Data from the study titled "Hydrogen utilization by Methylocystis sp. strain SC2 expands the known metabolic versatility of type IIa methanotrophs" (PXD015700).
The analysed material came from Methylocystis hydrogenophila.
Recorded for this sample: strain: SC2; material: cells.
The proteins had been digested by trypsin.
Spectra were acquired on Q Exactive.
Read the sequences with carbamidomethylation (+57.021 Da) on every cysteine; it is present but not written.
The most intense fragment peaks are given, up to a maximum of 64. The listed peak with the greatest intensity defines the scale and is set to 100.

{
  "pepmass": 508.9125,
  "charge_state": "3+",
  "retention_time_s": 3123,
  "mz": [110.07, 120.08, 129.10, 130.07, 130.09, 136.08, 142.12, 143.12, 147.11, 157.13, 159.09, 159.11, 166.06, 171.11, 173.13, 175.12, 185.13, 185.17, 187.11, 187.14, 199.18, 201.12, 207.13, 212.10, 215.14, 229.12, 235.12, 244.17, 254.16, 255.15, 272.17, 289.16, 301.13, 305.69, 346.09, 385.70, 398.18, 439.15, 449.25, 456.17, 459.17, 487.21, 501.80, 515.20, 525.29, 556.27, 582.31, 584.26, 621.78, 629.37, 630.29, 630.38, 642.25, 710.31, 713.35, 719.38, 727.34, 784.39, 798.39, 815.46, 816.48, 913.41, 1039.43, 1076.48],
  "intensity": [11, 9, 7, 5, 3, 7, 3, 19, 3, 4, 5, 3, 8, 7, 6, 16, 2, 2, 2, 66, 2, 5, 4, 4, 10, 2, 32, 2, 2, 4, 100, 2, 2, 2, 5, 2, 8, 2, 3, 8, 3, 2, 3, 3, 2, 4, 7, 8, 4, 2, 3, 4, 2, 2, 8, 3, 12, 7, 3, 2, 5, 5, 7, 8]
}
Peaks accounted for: y1 +R (175.12), y2 +P (272.17), y5 +NED (630.29), y6 +P (727.34), y7 +W (913.41), y8 +Y (1076.48), b2 +TL (215.14), b4 +PH (449.25), b6 +YW (798.39), y2-18 (254.16), y2-17 (255.15), y6-17 (710.31), a2 (187.14), PH-28 internal (207.13), PN internal (212.10), PH internal (235.12), HY internal (301.13), PHY internal (398.18), PNED internal (456.17), HYW internal (487.21), imm(H) (110.07), imm(Y) (136.08), imm(W) (159.09)
Possible peptides:
* TLPHYWPNEDPR (confidence 0.99)
Elemental formula: C70H97N19O20
Mass error: -0.0 ppm
Explained intensity: 63%
Bonds covered: 7 of 11
Precursor neutral mass: 1523.716 Da